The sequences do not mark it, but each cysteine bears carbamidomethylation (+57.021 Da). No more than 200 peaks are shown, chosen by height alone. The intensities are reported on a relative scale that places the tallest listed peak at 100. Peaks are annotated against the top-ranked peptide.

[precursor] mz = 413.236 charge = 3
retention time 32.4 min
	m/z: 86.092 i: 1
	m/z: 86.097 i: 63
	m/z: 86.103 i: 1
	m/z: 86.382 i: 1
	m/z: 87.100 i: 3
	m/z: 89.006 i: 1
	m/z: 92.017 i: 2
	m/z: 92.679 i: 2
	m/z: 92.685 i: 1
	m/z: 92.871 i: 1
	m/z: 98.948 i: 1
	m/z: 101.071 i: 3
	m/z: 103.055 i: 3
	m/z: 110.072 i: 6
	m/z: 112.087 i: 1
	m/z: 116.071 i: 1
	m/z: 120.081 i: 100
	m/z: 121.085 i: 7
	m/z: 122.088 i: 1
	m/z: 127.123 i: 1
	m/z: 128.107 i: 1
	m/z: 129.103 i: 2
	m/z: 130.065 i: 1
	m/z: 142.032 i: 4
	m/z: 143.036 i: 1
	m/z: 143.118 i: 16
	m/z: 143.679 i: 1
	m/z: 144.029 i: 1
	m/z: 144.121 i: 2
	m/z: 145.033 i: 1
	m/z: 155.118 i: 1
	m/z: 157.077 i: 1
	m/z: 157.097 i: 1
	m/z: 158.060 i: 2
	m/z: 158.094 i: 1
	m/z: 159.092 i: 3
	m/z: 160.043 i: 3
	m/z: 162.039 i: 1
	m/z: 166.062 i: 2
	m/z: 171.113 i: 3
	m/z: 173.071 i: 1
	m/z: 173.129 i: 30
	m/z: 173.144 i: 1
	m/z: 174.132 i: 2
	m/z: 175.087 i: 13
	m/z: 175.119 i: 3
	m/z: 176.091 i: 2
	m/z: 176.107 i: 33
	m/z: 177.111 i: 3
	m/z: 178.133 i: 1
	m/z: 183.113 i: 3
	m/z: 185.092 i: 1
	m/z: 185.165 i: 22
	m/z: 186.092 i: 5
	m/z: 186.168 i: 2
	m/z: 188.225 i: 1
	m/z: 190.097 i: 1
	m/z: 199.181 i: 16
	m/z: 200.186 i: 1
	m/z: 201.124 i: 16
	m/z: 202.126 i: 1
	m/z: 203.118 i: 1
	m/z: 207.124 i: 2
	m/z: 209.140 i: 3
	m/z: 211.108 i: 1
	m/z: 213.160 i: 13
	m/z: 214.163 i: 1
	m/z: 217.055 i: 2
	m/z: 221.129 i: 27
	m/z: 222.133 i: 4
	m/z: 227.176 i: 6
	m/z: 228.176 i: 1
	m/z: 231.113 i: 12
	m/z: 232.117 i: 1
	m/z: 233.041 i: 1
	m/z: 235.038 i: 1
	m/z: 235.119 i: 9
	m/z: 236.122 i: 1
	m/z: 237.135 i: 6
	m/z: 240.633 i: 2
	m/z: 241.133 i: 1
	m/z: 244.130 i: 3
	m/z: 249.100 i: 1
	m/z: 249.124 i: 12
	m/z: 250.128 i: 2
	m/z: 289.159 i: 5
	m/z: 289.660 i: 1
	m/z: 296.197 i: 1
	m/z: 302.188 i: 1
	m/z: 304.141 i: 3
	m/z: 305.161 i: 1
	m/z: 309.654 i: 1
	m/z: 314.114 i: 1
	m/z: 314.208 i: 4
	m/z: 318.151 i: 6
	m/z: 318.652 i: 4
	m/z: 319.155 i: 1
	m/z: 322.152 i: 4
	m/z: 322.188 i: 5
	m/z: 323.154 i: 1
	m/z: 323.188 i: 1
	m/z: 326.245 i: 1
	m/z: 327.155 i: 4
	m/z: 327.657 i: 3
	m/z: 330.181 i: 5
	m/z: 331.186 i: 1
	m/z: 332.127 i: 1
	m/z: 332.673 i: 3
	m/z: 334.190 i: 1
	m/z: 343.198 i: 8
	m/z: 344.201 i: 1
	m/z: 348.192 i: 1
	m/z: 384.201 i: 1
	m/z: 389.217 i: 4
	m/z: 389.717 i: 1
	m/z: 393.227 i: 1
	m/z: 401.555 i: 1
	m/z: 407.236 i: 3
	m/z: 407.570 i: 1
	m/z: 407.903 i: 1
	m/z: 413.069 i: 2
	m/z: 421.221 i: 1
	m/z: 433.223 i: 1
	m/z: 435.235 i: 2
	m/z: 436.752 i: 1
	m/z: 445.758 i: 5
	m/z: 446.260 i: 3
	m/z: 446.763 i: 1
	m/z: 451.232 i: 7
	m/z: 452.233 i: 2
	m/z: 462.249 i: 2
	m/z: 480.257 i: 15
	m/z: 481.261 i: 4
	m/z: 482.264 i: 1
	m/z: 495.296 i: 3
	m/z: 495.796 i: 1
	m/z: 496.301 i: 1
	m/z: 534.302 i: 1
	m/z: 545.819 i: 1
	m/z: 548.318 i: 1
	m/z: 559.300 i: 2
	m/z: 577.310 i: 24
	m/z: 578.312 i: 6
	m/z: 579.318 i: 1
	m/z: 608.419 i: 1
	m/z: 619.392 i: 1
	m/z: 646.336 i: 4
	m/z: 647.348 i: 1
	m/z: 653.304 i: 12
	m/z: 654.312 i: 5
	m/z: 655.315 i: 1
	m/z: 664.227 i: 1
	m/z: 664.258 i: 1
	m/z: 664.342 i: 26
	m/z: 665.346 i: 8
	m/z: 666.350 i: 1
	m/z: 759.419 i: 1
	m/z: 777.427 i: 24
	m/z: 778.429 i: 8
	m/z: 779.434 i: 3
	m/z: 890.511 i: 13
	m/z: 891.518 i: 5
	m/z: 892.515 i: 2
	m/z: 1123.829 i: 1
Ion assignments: 244.130 [y2 +N(-17.03)K], 343.198 [y3 +V], 480.257 [y4 +H], 240.633 [y4^2], 577.310 [y5 +P], 289.159 [y5^2], 664.342 [y6 +S], 332.673 [y6^2], 777.427 [y7 +I], 389.217 [y7^2], 890.511 [y8 +L], 445.758 [y8^2], 495.296 [y9^2 +V], 545.819 [y10^2 +T], 249.124 [b2 +FT], 348.192 [b3 +V], 129.103 [y1-18], 462.249 [y4-18], 646.336 [y6-18], 759.419 [y7-18], 436.752 [y8-18^2], 231.113 [b2-18], 330.181 [b3-18], 221.129 [a2], 407.236 [precursor-18^3], 157.097 [int. SP-28], 173.129 [int. TV-28], 183.113 [int. TV-18], 185.092 [int. SP], 185.165 [int. VL-28], 199.181 [int. LI-28], 201.124 [int. TV], 207.124 [int. PH-28], 209.140 [int. HV-28], 213.160 [int. VL], 227.176 [int. LI], 235.119 [int. PH], 237.135 [int. HV], 296.197 [int. TVL-18], 304.141 [int. SPH-18], 314.208 [int. TVL], 322.152 [int. SPH], 326.245 [int. VLI], 334.190 [int. PHV], 421.221 [int. SPHV], 435.235 [int. ISPH], 86.097 [immonium L/I], 110.072 [immonium H], 120.081 [immonium F], 87.100 [immonium L/I 13C], 121.085 [immonium F 13C], 122.088 [immonium F 13C2], 174.132 [int. TV-28 13C], 186.168 [int. VL-28 13C], 200.186 [int. LI-28 13C], 202.126 [int. TV 13C], 214.163 [int. VL 13C], 222.133 [a2 13C], 232.117 [b2-18 13C], 236.122 [int. PH 13C], 241.133 [y4^2 13C], 250.128 [b2 13C], 289.660 [y5^2 13C], 323.154 [int. SPH 13C], 331.186 [b3-18 13C], 344.201 [y3 13C], 389.717 [y7^2 13C], 407.570 [precursor-18^3 13C], 407.903 [precursor-18^3 13C2], 446.260 [y8^2 13C], 446.763 [y8^2 13C2], 481.261 [y4 13C], 482.264 [y4 13C2], 495.796 [y9^2 13C], 496.301 [y9^2 13C2], 578.312 [y5 13C], 579.318 [y5 13C2], 665.346 [y6 13C], 666.350 [y6 13C2], 778.429 [y7 13C], 779.434 [y7 13C2], 891.518 [y8 13C], 892.515 [y8 13C2]
Likeliest peptide: FTVLISPHVN(-17.03)K
Est. probability: 75%
Could also be: n/a
Measured neutral mass: 1236.686 Da

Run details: Digestion enzyme: trypsin. Precursors were fragmented using HCD.